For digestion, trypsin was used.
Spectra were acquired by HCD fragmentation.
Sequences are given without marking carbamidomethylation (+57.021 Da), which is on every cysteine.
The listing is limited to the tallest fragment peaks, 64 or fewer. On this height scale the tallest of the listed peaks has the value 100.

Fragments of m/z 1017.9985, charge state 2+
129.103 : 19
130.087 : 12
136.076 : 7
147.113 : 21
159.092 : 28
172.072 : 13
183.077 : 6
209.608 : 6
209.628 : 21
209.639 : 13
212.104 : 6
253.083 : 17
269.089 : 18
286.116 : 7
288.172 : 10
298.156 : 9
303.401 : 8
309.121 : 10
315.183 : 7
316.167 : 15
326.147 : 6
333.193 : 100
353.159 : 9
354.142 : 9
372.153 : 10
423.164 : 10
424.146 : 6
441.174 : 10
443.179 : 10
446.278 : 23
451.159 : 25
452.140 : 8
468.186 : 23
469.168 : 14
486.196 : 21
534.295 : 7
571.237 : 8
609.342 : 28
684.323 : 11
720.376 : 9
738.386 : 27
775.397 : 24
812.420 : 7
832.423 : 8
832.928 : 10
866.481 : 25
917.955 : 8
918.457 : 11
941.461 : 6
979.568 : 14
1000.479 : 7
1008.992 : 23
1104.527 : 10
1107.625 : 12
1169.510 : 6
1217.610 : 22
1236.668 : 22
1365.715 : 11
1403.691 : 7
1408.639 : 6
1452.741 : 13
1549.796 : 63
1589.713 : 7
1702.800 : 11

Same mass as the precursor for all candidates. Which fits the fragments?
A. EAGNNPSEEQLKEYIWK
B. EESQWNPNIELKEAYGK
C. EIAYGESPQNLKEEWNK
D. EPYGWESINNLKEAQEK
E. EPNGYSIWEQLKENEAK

The peptide is EAGNNPSEEQLKEYIWK (A). Compare the matched b and y ions: 20 for A, 1 for B, 1 for C, 1 for D and 1 for E.

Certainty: 99%
Identified fragments:
y1-H2O	129.10
y1-NH3	130.09
Imm-Y	136.08
y1	147.11
Imm-W	159.09
int(GN)	172.07
b2-H2O	183.08
int(NP)	212.10
int(GNN)	286.12
y2-H2O	315.18
y2-NH3	316.17
int(NNP)	326.15
y2	333.19
b4-H2O	354.14
b4	372.15
int(PSEE)	443.18
y3	446.28
b5-H2O	468.19
b5-NH3	469.17
b5	486.20
int(LKEY)	534.30
int(PSEEQ)	571.24
y4	609.34
int(PSEEQL)	684.32
y5-H2O	720.38
y5	738.39
y12++	775.40
y13++	832.42
y13++ 13C	832.93
y6	866.48
y15++	917.96
y15++ 13C	918.46
y7	979.57
parent-H2O++	1008.99
y8	1107.63
b11	1169.51
y9	1236.67
y10	1365.72
b13-H2O	1408.64
y11	1452.74
y12	1549.80
b14	1589.71
b15	1702.80